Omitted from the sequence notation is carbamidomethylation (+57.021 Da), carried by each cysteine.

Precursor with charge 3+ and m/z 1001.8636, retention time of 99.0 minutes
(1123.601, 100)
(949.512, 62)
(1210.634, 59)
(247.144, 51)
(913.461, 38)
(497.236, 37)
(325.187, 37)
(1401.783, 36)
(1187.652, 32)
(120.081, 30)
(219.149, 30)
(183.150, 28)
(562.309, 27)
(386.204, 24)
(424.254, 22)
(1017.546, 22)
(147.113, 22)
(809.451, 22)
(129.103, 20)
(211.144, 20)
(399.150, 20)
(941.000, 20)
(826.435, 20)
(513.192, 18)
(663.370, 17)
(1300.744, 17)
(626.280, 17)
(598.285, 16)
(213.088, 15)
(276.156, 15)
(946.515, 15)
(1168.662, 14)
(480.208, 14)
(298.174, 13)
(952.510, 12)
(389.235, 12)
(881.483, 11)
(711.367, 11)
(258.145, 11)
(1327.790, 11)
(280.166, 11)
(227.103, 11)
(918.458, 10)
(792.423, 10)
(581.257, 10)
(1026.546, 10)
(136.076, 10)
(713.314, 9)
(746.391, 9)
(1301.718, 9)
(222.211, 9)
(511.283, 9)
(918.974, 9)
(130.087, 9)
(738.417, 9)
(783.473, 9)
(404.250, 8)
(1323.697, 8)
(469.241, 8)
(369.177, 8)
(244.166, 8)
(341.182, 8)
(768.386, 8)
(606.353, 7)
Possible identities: {"FVLPLNVSLNAPEGDNLSPLSYTSASAVK": "fairly high"}
Modifications: none
Monoisotopic mass: 3002.5601 Da
Precursor mass error: +3.0 ppm
From protein: Carotenoid-cleaving dioxygenase, mitochondrial (BCO2, Q9BYV7)
Order not shown by the fragments: F1-V2, L3-V7, S8-A11, P12-N16, T23-A25, S26-V28
Fragment annotation:
(1123.601, 100) y11
(949.512, 62) ?
(1210.634, 59) y12
(247.144, 51) b2
(913.461, 38) y9
(497.236, 37) ?
(325.187, 37) int. PLN
(1401.783, 36) ?
(1187.652, 32) ?
(120.081, 30) immonium F
(219.149, 30) a2
(183.150, 28) ?
(562.309, 27) ?
(386.204, 24) int. SLNA
(424.254, 22) int. PLNV
(1017.546, 22) ?
(147.113, 22) y1
(809.451, 22) ?
(129.103, 20) y1-18
(211.144, 20) ?
(399.150, 20) int. PEGD
(941.000, 20) ?
(826.435, 20) y8
(513.192, 18) int. PEGDN
(663.370, 17) y7
(1300.744, 17) ?
(626.280, 17) int. PEGDNL
(598.285, 16) ?
(213.088, 15) ?
(276.156, 15) ?
(946.515, 15) ?
(1168.662, 14) b11
(480.208, 14) ?
(298.174, 13) int. LSP
(952.510, 12) ?
(389.235, 12) ?
(881.483, 11) ?
(711.367, 11) ?
(258.145, 11) int. SAV
(1327.790, 11) ?
(280.166, 11) int. LSP-18
(227.103, 11) ?
(918.458, 10) y18(2+)
(792.423, 10) ?
(581.257, 10) ?
(1026.546, 10) y10
(136.076, 10) immonium Y
(713.314, 9) ?
(746.391, 9) ?
(1301.718, 9) ?
(222.211, 9) ?
(511.283, 9) ?
(918.974, 9) ?
(130.087, 9) y1-17
(738.417, 9) ?
(783.473, 9) b7
(404.250, 8) y4
(1323.697, 8) y13
(469.241, 8) ?
(369.177, 8) ?
(244.166, 8) ?
(341.182, 8) ?
(768.386, 8) y15-17(2+)
(606.353, 7) ?

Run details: This sample is of Homo sapiens origin. Recorded for this sample: material: liver tissue; method: LC-MS/MS, Q Exactive HF. The peptides come from proteins digested with trypsin. Fragmentation: HCD.